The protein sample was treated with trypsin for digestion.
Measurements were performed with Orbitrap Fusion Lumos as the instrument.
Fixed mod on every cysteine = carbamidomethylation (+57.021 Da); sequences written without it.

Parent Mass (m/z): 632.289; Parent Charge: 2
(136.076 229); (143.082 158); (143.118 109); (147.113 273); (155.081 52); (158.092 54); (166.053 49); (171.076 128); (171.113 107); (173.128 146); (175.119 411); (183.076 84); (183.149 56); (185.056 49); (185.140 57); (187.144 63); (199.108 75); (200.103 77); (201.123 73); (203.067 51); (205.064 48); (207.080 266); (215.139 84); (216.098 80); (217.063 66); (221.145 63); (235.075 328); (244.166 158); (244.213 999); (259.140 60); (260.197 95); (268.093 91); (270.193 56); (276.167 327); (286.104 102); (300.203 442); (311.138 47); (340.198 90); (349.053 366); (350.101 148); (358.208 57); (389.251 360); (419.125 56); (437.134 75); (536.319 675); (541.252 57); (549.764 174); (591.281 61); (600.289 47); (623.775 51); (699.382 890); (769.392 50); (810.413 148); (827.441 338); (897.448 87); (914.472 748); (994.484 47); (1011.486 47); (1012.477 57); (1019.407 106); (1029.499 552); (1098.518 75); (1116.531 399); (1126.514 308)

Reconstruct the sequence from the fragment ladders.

Taking the precursor at m/z 632.289 with its charge of 2+, we get a neutral mass of 1262.563 Da.

y ions read from the C-terminal end; the starting point is water plus a proton (19.018):
y1 175.119: +156.101 = R
y2 276.167: +101.048 = T
y3 389.251: +113.084 = L/I
y4 536.319: +147.068 = F
y5 699.382: +163.063 = Y
y6 827.441: +128.059 = Q
y7 914.472: +87.031 = S
y8 1029.499: +115.027 = D
y9 1116.531: +87.032 = S
What remains between the final y ion and the whole peptide (MH+)? 147.04 = M(+15.99)

Reading from the N-terminal end, the b series starts at a proton (1.007):
b2 235.075: +234.068 = possibly M(+15.99) + S (order not shown)
b3 350.101: +115.026 = D
b4 437.134: +87.033 = S

The peptide that matches is M[Oxidation]SDSQYFLTR, with a calculated mass of 1262.560 Da. The mass differences alone cannot distinguish L from I.

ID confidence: very high, 99%
What each peak is: 175.119 -> y1 | 276.167 -> y2 | 389.251 -> y3 | 536.319 -> y4 | 699.382 -> y5 | 827.441 -> y6 | 914.472 -> y7 | 1029.499 -> y8 | 1116.531 -> y9 | 235.075 -> b2 | 350.101 -> b3 | 437.134 -> b4 | 158.092 -> y1-NH3 | 259.140 -> y2-NH3 | 810.413 -> y6-NH3 | 897.448 -> y7-NH3 | 1011.486 -> y8-H2O | 1012.477 -> y8-NH3 | 1098.518 -> y9-H2O | 549.764 -> y9-H2O++ | 171.076 -> b2-CH4SO | 217.063 -> b2-H2O | 286.104 -> b3-CH4SO | 419.125 -> b4-H2O | 207.080 -> a2 | 600.289 -> parent-CH4SO++ | 623.775 -> parent-NH3++ | 185.056 -> int SD-H2O | 187.144 -> int LT-CO | 203.067 -> int SD | 215.139 -> int LT | 216.098 -> int SQ | 311.138 -> int YF | 136.076 -> imm(Y)